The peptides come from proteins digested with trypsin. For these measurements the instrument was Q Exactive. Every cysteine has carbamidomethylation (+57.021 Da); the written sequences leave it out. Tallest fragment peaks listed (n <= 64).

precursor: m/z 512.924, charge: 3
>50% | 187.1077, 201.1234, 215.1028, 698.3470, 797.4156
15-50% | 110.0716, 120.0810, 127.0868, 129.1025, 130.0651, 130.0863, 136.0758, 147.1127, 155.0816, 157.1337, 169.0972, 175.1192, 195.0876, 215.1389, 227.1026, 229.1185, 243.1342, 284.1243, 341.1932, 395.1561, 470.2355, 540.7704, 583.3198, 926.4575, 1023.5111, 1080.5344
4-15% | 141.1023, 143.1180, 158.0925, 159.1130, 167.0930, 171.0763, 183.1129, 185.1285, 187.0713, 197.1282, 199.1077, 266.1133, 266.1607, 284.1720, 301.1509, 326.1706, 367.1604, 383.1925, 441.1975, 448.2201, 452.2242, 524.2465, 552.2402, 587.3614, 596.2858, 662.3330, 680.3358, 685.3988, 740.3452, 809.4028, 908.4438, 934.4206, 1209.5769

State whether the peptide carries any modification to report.
Negative.

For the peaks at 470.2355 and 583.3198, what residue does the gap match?
With a residue mass of 113.0841, leucine or isoleucine (L/I) matches the gap of 113.0843.

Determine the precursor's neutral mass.
1535.750 Da, from (m/z − 1.00728) × 3.

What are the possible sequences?
VDIEGPEVDIEGHK
Reliability: 99%

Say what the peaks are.
y1 147.11, y2 284.17, y3 341.19, y4 470.24, y5 583.32, y6 698.35, y7 797.42, y8 926.46, y9 1023.51, y10 1080.53, y10(2+) 540.77, y11 1209.58, b2 215.10, b7 740.35, y1-H2O 129.10, y1-NH3 130.09, y2-H2O 266.16, y4-H2O 452.22, y6-H2O 680.34, y8-H2O 908.44, y11-H2O(2+) 596.29, a2 187.11, internal-GP-CO 127.09, internal-GP 155.08, internal-GH-CO 167.09, internal-EG 187.07, internal-GH 195.09, internal-PE-CO 199.11, internal-DI-CO 201.12, internal-IE-CO 215.14, internal-PE 227.10, internal-DI 229.12, internal-IE 243.13, internal-EGP-H2O 266.11, internal-EGP 284.12, internal-PEV 326.17, internal-GPEV 383.19, internal-PEVD 441.20, Imm-H 110.07